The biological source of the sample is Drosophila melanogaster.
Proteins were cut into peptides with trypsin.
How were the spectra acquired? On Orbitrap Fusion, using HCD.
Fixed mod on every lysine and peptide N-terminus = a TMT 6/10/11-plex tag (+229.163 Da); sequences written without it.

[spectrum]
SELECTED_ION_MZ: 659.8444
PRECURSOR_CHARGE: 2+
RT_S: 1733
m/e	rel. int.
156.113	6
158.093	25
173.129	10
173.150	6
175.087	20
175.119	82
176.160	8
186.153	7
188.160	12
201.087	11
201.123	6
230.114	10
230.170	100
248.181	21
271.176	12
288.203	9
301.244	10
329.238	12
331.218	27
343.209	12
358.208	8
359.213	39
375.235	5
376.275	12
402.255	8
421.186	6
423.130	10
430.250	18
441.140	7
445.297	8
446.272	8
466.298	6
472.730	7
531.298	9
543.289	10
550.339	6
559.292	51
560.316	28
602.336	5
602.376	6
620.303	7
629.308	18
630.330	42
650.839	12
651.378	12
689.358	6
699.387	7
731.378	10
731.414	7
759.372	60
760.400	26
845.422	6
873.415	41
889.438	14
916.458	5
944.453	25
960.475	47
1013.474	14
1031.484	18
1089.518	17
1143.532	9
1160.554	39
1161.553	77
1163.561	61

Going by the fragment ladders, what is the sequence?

The precursor has m/z 659.8444 and charge 2+, which gives a neutral mass of 1317.674 Da.

The y ions, taken from the C-terminus, build up from water plus a proton (19.018):
y1 175.119: +156.101 = R
y2 288.203: +113.084 = L/I
y3 375.235: +87.032 = S
y4 446.272: +71.037 = A
y5 560.316: +114.044 = N
y6 689.358: +129.042 = E
y7 760.400: +71.042 = A
y8 889.438: +129.038 = E
y9 960.475: +71.037 = A
From the final y ion to the whole peptide (MH+): 358.21 = E with the terminal +229.16

In the b series, reading runs from the N-terminus and begins at a proton (1.007):
b1 359.213: +358.206 = E with the terminal +229.16
b2 430.250: +71.037 = A
b3 559.292: +129.042 = E
b4 630.330: +71.038 = A
b5 759.372: +129.042 = E
b6 873.415: +114.043 = N
b7 944.453: +71.038 = A
b8 1031.484: +87.031 = S
From the last b ion to the whole peptide (MH+ - H2O): 269.19 = possibly L/I + R

matched_peptide = EAEAENASLR; calculated_mass = 1317.673 Da. Caveat: nothing in these steps tells L from I.

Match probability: 0.99
Peak labels: {"158.093": "y1-NH3", "173.129": "int SL-CO", "175.119": "y1", "201.087": "int AE", "201.123": "int SL", "230.170": "whole tag", "271.176": "y2-NH3", "288.203": "y2", "331.218": "a1", "358.208": "y3-NH3", "359.213": "b1", "375.235": "y3", "402.255": "a2", "430.250": "b2", "446.272": "y4", "531.298": "a3", "543.289": "y5-NH3", "559.292": "b3", "560.316": "y5", "602.336": "a4", "630.330": "b4", "650.839": "precursor-H2O 2+", "689.358": "y6", "731.378": "a5", "759.372": "b5", "760.400": "y7", "845.422": "a6", "873.415": "b6", "889.438": "y8", "916.458": "a7", "944.453": "b7", "960.475": "y9", "1013.474": "b8-H2O", "1031.484": "b8"}